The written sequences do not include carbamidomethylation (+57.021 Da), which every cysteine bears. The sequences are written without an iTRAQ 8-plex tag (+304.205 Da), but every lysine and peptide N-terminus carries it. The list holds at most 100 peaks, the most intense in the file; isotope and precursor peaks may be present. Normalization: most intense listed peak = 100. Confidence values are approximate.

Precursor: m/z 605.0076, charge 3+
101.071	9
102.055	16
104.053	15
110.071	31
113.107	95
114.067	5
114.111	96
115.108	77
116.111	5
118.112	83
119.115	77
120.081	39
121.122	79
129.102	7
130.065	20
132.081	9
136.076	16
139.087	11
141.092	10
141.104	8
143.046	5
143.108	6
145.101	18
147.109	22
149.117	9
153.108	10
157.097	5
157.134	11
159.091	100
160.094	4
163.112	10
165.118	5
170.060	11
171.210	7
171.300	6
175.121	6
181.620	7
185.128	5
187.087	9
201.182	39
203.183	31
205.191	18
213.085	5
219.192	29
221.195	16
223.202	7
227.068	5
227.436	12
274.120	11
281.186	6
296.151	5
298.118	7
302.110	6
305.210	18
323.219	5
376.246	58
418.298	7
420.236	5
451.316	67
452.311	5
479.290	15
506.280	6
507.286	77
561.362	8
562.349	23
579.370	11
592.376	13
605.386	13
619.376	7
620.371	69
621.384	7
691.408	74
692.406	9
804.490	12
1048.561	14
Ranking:
  AMLAIEDWQK, 99%
Mods: only the fixed ones; Formula: C68[13C]14H133N19[15N]2O22S; Calculated mass: 1812.0065 Da; Error: -3.1 ppm; Matched intensity: 68%; Bond coverage: 8 of 9; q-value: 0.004; Protein match: EH domain binding protein 1 (EHBP1, A0A452EIJ2); Species: Capra hircus; Precursor neutral mass: 1812.001 Da; Residues whose order the peaks leave open: E6-D7
Assigned peaks:
mz,ion
451.316,y1 +K
579.370,y2 +Q
376.246,b1 +A
507.286,b2 +M
620.371,b3 +L
691.408,b4 +A
804.490,b5 +I
1048.561,b7 +ED
561.362,y2-H2O
562.349,y2-NH3
479.290,a2
592.376,a3
157.134,int LA-CO
185.128,int LA
302.110,int DW
101.071,imm. Q
102.055,imm. E
104.053,imm. M
159.091,imm. W
305.210,whole tag
113.107,reporter
114.111,reporter
115.108,reporter
116.111,reporter
118.112,reporter
119.115,reporter
121.122,reporter
160.094,imm. W 13C
692.406,b4 13C

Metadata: In terms of species, the sample is from Capra hircus. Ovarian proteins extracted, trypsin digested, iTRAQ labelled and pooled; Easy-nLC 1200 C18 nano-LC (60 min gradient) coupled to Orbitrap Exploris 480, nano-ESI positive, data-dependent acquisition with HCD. For digestion, trypsin was used.